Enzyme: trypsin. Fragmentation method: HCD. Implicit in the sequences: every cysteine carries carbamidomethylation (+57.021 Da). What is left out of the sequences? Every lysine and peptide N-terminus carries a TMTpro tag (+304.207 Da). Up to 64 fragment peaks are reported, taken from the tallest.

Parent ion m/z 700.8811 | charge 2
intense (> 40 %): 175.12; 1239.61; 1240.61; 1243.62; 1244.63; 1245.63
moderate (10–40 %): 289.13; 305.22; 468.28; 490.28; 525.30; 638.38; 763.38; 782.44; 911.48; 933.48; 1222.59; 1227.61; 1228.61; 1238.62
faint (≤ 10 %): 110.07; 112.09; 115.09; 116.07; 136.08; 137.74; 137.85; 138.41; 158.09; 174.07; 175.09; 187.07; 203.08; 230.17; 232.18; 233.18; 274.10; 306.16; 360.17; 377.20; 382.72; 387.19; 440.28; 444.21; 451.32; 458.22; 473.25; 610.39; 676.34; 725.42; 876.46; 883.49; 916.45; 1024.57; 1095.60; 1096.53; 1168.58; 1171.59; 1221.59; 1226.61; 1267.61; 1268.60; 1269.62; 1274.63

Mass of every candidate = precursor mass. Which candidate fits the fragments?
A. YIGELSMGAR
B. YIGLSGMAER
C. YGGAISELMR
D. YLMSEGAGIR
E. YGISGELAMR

E
For the b and y ions, the match counts are 5 for A, 5 for B, 7 for C, 3 for D and 16 for E.

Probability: 99%
Fragment ions: y1 at 175.12; b6 at 911.48; y4 at 490.28; y9 at 933.48; b1 at 468.28; b3 at 638.38; y2-NH3 at 289.13; whole tag at 305.22; b2 at 525.30; y7 at 763.38; b5 at 782.44; y1-NH3 at 158.09; b7 at 1024.57; b8 at 1095.60; a1 at 440.28; internal SGE at 274.10; y6 at 676.34; b4 at 725.42; y3-NH3 at 360.17; y3 at 377.20; a6 at 883.49; imm. Y at 136.08; a3 at 610.39; imm. R-NH3 at 112.09; y8 at 876.46; y2 at 306.16; y9-NH3 at 916.45; internal ISGE at 387.19; y4-NH3 at 473.25